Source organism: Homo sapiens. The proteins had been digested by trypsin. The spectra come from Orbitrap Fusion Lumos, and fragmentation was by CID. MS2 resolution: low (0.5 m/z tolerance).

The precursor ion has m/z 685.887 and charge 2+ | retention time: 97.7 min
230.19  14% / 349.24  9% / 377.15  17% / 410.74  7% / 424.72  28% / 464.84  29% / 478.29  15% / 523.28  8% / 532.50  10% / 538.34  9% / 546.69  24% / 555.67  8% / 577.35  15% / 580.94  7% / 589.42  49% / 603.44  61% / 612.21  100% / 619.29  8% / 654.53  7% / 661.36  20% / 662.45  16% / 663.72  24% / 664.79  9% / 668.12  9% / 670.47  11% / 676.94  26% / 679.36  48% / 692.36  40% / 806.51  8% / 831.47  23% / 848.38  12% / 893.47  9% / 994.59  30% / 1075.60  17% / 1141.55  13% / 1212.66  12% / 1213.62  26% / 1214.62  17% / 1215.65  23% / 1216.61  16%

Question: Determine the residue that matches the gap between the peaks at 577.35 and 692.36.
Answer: The gap equals 115.01 and corresponds to aspartate (D), which has a residue mass of 115.03.

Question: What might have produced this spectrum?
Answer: (tmt)-FTVDRPFLF (0.99)

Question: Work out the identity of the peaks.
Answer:
603.44	b8++
679.36	y5
692.36	b4
994.59	y8
424.72	b5++
676.94	precursor-H2O++
831.47	b5-NH3
661.36	y5-H2O
377.15	b1
1075.60	b7-NH3
478.29	b2
577.35	b3
848.38	b5
349.24	a1
893.47	y7
523.28	y4